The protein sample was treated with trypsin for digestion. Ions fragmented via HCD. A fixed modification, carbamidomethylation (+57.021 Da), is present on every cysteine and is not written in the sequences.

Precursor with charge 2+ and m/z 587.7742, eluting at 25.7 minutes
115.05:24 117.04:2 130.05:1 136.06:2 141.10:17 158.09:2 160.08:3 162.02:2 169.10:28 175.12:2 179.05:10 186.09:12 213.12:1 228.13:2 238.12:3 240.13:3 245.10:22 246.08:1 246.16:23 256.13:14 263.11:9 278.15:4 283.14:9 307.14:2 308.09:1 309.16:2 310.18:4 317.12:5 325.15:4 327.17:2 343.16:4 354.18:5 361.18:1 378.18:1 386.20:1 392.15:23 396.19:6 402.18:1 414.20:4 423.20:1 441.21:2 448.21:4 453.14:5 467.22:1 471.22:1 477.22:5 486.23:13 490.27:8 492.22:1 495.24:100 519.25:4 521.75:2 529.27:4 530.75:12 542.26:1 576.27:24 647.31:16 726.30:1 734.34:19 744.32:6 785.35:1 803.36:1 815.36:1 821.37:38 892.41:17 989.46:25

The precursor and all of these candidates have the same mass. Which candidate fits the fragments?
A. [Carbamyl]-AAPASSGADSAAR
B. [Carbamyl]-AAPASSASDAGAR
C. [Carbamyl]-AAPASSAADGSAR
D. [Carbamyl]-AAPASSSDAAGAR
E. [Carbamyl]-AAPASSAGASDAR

E = [Carbamyl]-AAPASSAGASDAR. Matched b and y ions: 15 for A, 15 for B, 16 for C, 14 for D and 18 for E.

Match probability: 99%
Peaks accounted for: 115.05 b1; 141.10 internal AP-CO; 158.09 a2; 169.10 internal AP; 175.12 y1; 186.09 b2; 238.12 internal PAS-H2O; 240.13 internal APA; 246.16 y2; 256.13 internal PAS; 283.14 b3; 327.17 internal APAS; 343.16 internal PASS; 354.18 b4; 361.18 y3; 402.18 y9-H2O^2+; 414.20 internal PASSA; 423.20 b5-H2O; 441.21 b5; 448.21 y4; 471.22 internal PASSAG; 486.23 y11-H2O^2+; 495.24 y11^2+; 519.25 y5; 521.75 y12-H2O^2+; 530.75 y12^2+; 576.27 y6; 647.31 y7; 734.34 y8; 803.36 y9-H2O; 821.37 y9; 892.41 y10; 989.46 y11